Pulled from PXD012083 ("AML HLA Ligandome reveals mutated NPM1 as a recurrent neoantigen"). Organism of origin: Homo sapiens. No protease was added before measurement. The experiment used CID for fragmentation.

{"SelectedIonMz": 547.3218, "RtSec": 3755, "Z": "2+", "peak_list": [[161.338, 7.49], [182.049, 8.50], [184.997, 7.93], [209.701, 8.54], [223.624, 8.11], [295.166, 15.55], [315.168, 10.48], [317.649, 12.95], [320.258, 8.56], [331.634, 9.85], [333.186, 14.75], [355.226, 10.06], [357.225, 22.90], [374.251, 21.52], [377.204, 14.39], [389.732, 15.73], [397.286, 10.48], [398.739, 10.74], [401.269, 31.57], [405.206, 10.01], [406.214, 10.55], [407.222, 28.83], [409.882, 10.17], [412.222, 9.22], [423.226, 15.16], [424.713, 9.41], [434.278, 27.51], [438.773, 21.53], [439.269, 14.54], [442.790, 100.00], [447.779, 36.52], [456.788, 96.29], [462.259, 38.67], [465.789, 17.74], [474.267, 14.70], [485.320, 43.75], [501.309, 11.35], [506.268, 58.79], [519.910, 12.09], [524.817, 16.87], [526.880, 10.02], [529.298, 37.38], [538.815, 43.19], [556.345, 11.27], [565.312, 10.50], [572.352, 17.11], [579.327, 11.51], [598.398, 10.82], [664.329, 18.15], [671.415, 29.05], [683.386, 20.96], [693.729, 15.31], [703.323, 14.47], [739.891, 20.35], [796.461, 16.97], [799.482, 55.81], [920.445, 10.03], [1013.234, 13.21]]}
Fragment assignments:
295.17: y2
423.23: y3
357.23: b3
485.32: b4
572.35: b5
671.42: b6
799.48: b7
456.79: b8++
447.78: b8-H2O++
538.82: precursor-NH3++
315.17: internal SVQ
Match: RSLKSVQLY (very high)
Molecular formula: C49H84N14O14 | Share of listed intensity explained: 32% | Bonds covered: 6 of 8 | Protein: Copine-8 (CPNE8, Q86YQ8) | Observed mass: 1092.629 Da | Order taken from the database: R1-L3